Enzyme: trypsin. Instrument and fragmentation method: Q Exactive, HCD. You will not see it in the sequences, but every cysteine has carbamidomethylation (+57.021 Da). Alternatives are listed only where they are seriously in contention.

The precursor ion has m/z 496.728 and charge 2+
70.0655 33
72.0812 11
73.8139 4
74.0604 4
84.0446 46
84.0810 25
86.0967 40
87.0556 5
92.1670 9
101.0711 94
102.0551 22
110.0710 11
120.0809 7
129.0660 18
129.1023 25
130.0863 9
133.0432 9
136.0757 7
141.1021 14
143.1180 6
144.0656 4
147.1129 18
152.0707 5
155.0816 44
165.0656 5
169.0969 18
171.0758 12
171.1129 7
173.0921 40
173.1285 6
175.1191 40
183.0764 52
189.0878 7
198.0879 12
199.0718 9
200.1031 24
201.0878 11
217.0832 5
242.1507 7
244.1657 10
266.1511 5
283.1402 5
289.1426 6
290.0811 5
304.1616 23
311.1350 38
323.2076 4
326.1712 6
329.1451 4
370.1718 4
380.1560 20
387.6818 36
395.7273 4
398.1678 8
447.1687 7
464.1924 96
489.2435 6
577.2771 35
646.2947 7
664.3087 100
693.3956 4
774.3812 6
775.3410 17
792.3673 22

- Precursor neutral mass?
  First m/z − 1.00728, then × 2: 991.441 Da.

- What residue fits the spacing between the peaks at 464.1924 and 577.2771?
  Subtraction gives 113.0847, which matches the residue mass of leucine or isoleucine (L/I) (113.0841).

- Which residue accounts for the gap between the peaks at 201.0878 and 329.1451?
  Gap of 128.0573 observed, consistent with residue mass 128.0586 for glutamine (Q).

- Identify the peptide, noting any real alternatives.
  {"EAQSICER": "near certain, 99%"}

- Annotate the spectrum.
  84.0446 imm E-H2O, 86.0967 imm L/I, 101.0711 imm Q, 102.0551 a1, 133.0432 imm C(cam), 173.0921 a2, 175.1191 y1, 183.0764 b2-H2O, 200.1031 internal-AQ, 201.0878 b2, 289.1426 y4^2, 290.0811 internal-CE, 304.1616 y2, 311.1350 b3-H2O, 329.1451 b3, 387.6818 y6-H2O^2, 398.1678 b4-H2O, 447.1687 y3-NH3, 464.1924 y3, 577.2771 y4, 646.2947 y5-H2O, 664.3087 y5, 775.3410 y6-NH3, 792.3673 y6

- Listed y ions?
  y1, y2, y3, y4, y5 and y6.